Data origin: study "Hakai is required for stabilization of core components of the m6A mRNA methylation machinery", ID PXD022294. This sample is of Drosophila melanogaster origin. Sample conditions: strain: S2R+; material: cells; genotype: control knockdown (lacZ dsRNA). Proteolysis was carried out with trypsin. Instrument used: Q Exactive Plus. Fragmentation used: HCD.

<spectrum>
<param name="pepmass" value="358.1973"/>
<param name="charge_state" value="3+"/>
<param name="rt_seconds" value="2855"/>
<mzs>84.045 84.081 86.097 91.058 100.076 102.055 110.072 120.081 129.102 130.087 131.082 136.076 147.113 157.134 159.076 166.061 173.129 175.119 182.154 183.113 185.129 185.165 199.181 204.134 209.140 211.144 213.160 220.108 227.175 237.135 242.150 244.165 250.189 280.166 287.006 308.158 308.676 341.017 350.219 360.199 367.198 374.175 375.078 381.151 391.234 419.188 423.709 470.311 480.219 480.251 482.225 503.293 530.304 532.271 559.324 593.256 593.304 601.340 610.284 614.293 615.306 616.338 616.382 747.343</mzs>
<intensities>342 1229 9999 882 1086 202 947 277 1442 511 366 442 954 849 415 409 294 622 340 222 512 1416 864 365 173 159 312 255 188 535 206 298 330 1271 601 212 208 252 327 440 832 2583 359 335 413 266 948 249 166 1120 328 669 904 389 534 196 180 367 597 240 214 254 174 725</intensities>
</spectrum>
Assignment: ILVHQDYGK 99%
Modified residues: none
Formula: C49H77N13O14
Calculated mass: 1071.5713 Da
Protein's organism: Drosophila melanogaster
Neutral mass: 1071.570 Da
Stretches of unproven order: none
Peak labels: immonium L/I at 86.097, y6++ at 374.175, y1-H2O at 129.102, int LV-CO at 185.165, immonium K-NH3 at 84.081, y8++ at 480.251, y1 at 147.113, y7++ at 423.709, immonium H at 110.072, a2 at 199.181, y3 at 367.198, y6 at 747.343, y5 at 610.284, int VH at 237.135, y1-NH3 at 130.087, immonium Y at 136.076, y2 at 204.134, immonium Q-NH3 at 84.045, int HQD at 381.151, y4 at 482.225, int LVH at 350.219, int LV at 213.160, y5-NH3 at 593.256, b2 at 227.175, int VH-CO at 209.140, int VHQD at 480.219